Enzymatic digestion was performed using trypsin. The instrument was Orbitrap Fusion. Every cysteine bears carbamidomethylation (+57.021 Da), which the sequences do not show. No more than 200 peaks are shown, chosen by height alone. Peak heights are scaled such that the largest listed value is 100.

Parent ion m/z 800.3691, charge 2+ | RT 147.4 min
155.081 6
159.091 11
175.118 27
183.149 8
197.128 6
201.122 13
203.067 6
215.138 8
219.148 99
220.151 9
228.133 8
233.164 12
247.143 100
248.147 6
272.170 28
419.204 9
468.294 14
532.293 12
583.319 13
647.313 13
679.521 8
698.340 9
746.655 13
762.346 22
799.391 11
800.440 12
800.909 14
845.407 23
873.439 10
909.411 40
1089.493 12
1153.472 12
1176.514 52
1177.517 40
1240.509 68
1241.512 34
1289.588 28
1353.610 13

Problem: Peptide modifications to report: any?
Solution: Yes, the peptide has oxidation on M11.

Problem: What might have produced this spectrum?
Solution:
1. VFISDEFDDLM(+15.99)PR [almost certain]

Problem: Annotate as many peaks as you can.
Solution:
247.14  b2
219.15  a2
1240.51  y10
1176.51  y10-64
909.41  y7
1177.52  y10-64+i
1241.51  y10+i
1289.59  y11-64
272.17  y2
175.12  y1
845.41  y7-64
762.35  y6
468.29  y4-64
647.31  y5
583.32  y5-64
201.12  int. IS
1353.61  y11
532.29  y4
1153.47  y9
220.15  a2+i
419.20  y3
698.34  y6-64
203.07  int. SD
248.15  b2+i

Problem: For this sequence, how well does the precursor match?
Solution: A theoretical m/z of 800.3716 puts the error at -3.1 ppm.

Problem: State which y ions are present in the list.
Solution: y1, y2, y3, y4, y5, y6, y7, y9, y10 and y11.